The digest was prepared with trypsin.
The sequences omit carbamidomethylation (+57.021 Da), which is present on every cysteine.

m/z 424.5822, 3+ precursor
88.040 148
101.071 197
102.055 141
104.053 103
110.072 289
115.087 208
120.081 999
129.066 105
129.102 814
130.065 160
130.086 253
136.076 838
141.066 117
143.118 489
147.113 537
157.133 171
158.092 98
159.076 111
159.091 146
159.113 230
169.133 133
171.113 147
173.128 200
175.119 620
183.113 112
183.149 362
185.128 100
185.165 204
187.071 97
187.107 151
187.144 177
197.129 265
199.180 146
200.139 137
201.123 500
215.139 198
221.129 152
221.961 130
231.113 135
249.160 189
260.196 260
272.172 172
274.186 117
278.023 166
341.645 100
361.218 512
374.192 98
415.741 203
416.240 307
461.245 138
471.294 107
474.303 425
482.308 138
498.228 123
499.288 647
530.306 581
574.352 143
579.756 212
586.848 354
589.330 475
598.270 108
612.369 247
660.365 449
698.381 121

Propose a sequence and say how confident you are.
KAEGIIADLSVR - firm, 99%

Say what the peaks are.
b5 at 499.288 | y1 at 175.119 | y3 at 361.218 | y5 at 589.330 | y6 at 660.365 | y4 at 474.303 | b6 at 612.369 | immonium D at 88.040 | immonium E at 102.055 | b2 at 200.139 | y2 at 274.186 | b2-17 at 183.113 | a5 at 471.294 | y1-17 at 158.092

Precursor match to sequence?
Error in ppm: +0.2 (calculated m/z 424.5821).

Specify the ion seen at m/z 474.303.
The ion at m/z 474.303 is y4, corresponding to the last 4 residues (LSVR), charge 1+.